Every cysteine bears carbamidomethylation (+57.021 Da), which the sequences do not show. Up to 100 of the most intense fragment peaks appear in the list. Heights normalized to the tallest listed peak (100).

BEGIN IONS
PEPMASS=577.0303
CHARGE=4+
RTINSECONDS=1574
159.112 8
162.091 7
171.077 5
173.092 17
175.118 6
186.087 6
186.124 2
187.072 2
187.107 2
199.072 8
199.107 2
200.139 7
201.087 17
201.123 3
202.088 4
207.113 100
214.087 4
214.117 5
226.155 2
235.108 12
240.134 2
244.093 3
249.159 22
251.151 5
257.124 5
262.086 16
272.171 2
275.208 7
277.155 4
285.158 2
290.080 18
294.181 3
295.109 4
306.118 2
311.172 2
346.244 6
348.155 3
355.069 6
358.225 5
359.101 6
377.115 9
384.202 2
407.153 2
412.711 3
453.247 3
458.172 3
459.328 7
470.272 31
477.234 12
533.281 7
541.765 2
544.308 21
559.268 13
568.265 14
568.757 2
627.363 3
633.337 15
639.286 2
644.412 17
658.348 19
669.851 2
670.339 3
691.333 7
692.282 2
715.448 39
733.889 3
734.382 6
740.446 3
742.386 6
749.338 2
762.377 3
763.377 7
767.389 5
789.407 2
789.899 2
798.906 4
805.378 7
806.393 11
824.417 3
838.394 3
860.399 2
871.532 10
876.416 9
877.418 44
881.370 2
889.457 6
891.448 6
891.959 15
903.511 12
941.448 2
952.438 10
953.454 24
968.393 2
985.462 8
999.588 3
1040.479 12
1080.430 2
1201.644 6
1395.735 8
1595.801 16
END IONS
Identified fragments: 207.113: a2, 235.108: b2, 257.124: int. AGQ, 275.208: y2, 285.158: int. QGV, 346.244: y3, 358.225: y7(2+), 359.101: int. CES-18, 377.115: int. CES, 459.328: y4, 644.412: y6, 669.851: y13(2+), 692.282: b6-18, 715.448: y7, 733.889: y15(2+), 789.407: y16-18(2+), 789.899: y16-17(2+), 871.532: y9, 891.448: y18(2+), 999.588: y10, 1201.644: y12, 1395.735: y14, 1595.801: y16
Proposed sequence: SFCESVEAGHSDQGVAGQIAKK
Assignment confidence: near certain
Competing matches: nothing close
PTMs: only the fixed ones | Theoretical neutral mass: 2304.0805 Da | Precursor mass error: +5.0 ppm | Protein match: 3'(2'),5'-bisphosphate nucleotidase (SMACR_00652, A0A8S8ZY43) | Organism: Sordaria macrospora | Neutral mass: 2304.092 Da | Order not shown by the fragments: S1-F2, C3-E4, S5-V6, S11-D12, G14-V15, G17-Q18

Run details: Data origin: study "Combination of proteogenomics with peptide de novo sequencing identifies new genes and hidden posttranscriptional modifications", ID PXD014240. The material is from Sordaria macrospora. Recorded for this sample: strain: R19027 (wild type); genotype: wild type; genome: PRJNA391581; material: mycelium; time: 7 days; medium: BMM liquid medium; method: trypsin digestion, pH 8. Proteolysis was carried out with trypsin.